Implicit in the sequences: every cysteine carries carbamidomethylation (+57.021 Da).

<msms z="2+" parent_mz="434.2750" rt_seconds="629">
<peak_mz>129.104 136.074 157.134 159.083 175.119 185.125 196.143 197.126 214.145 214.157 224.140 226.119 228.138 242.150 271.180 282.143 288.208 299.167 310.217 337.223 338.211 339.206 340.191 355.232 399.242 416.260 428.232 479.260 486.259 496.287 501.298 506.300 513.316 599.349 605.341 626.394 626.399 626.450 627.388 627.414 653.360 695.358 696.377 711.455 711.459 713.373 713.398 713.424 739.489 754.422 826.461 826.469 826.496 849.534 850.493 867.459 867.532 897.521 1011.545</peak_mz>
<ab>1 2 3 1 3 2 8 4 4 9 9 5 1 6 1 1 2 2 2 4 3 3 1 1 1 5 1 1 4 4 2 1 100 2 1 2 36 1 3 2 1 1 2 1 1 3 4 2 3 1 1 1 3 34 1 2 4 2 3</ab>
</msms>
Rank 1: QIIPQIR (moderate); QIIPQLR (very low)
Leucine and isoleucine cannot be told apart here.
Precursor neutral mass: 866.535 Da
Fragment matches (top candidate): 175.119 y1; 288.208 y2; 416.260 y3; 513.316 y4; 626.399 y5; 739.489 y6; 242.150 b2; 355.232 b3; 271.180 y2-NH3; 399.242 y3-NH3; 496.287 y4-NH3; 224.140 b2-H2O; 337.223 b3-H2O; 338.211 b3-NH3; 214.157 a2; 226.119 int(PQ); 339.206 int(IPQ)

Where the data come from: Taxonomy: Strongyloides stercoralis. Experimental condition: material: infective third-stage larvae (iL3); time: 3 days agar plate culture; extract: RapiGest SF in TEAB lysate, tryptic digest. The digesting enzyme was trypsin. Mass spectrometer used: TripleTOF 5600.